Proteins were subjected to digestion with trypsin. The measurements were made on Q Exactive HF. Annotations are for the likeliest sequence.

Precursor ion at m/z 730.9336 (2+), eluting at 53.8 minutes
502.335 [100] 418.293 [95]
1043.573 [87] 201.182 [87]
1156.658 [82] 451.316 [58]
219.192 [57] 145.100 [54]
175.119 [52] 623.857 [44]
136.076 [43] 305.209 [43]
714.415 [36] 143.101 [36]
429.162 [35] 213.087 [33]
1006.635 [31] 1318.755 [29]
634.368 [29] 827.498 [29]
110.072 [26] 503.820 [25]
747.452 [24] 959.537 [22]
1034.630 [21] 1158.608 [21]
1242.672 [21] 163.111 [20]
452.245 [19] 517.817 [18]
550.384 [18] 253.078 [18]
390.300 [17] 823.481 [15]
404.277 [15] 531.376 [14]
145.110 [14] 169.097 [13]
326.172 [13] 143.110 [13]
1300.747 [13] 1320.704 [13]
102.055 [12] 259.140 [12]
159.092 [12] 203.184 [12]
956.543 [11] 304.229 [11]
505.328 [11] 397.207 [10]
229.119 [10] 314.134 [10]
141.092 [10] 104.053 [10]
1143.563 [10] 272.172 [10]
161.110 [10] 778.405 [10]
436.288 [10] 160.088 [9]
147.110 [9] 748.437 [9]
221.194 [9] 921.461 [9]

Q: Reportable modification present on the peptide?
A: Modified: yes (an iTRAQ 8-plex tag on the N-terminus).

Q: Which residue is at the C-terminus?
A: R = arginine.

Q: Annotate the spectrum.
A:
m/z 175.119: y1
m/z 502.335: y4
m/z 714.415: y6
m/z 827.498: y7
m/z 956.543: y8
m/z 1043.573: y9
m/z 418.293: b1
m/z 505.328: b2
m/z 634.368: b3
m/z 747.452: b4
m/z 959.537: b6
m/z 259.140: y2-17
m/z 390.300: a1
m/z 326.172: int LPD
m/z 102.055: imm. E

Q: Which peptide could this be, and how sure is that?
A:
* [iTRAQ8plex]-ISELPDLLTR [confident, 99%]

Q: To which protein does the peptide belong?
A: ALG-2 interacting protein x (C7M84_005137, A0A3R7PT21), residues 439 to 448.

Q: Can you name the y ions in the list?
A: y1, y4, y6, y7, y8 and y9.

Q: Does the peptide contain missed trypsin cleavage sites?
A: It has none.